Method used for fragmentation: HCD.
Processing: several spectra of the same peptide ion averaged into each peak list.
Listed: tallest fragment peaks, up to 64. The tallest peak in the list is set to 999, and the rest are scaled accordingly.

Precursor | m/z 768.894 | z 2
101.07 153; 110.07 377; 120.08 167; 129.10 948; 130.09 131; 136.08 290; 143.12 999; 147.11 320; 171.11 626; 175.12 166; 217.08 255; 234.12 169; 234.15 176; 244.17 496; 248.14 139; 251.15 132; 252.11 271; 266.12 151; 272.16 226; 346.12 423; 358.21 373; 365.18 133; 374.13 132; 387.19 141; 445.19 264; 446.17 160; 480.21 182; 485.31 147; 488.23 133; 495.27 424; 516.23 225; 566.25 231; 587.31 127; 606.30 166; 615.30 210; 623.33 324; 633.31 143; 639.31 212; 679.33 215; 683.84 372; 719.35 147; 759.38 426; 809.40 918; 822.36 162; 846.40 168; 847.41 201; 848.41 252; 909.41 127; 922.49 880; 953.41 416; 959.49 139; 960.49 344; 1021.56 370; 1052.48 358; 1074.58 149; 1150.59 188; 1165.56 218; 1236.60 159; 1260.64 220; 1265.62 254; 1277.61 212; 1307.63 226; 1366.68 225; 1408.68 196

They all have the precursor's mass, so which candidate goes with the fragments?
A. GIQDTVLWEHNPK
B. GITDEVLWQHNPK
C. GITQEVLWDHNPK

Answer: B, GITDEVLWQHNPK. In terms of matched b and y ions, the counts are 7 for A, 18 for B and 10 for C.

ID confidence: 0.99
Peak annotations: a2 at 143.12; y1-H2O at 129.10; y6 at 809.40; y7 at 922.49; b2 at 171.11; y2 at 244.17; y4 at 495.27; TDE internal at 346.12; imm. H at 110.07; y3 at 358.21; y11++ at 683.84; y8 at 1021.56; y5 at 623.33; y1 at 147.11; HN internal at 252.11; TDEV internal at 445.19; TD internal at 217.08; y10 at 1265.62; WQHN internal at 566.25; b3 at 272.16; y11 at 1366.68; b5 at 516.23; b6 at 615.30; y9 at 1150.59; y5-NH3 at 606.30; imm. Q at 101.07; QH internal at 266.12; y10++ at 633.31; b4 at 387.19; a5 at 488.23; y1-NH3 at 130.09; a6 at 587.31